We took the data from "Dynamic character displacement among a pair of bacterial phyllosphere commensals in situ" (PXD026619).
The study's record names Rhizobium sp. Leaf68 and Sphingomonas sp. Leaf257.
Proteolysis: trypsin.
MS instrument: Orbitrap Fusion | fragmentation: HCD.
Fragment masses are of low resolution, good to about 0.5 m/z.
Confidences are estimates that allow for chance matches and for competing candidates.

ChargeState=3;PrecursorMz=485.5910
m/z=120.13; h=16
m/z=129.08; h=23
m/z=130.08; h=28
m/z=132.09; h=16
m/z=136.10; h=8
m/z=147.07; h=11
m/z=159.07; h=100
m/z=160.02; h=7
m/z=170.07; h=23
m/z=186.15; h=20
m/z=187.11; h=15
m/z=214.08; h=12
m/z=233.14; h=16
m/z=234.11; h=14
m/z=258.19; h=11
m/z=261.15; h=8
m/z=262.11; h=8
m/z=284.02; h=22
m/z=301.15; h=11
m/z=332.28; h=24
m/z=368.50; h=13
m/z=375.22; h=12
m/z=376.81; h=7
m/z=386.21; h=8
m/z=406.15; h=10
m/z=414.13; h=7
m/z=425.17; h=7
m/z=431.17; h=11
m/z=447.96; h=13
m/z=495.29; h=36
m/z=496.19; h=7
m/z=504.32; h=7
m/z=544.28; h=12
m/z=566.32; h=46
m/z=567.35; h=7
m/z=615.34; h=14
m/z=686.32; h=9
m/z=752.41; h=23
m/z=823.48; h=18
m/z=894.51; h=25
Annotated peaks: y1 +K 147.07, y3 +GK 332.28, y4 +Y 495.29, y5 +A 566.32, y6 +W 752.41, y6 2+ 376.81, y7 +A 823.48, y8 +A 894.51, y8 2+ 447.96, y9 2+ +L 504.32, b2 +WN 301.15, y1-H2O 129.08, y1-NH3 130.08, y2-NH3 258.19, b3-NH3 431.17, b4-NH3 544.28, b5-NH3 615.34, b6-NH3 686.32, b2-NH3 or y5 2+ 284.02, imm(F) 120.13, imm(Y) 136.10, imm(W) 159.07, y4 13C 496.19, y5 13C 567.35
Sequences that fit:
- WNFLAAWAYGKK	confident, 99%
Modified residues: none | Elemental formula: C73H99N17O15 | Calculated mass: 1453.7507 Da | Share of listed intensity explained: 71% | Bond coverage: 9 of 11 | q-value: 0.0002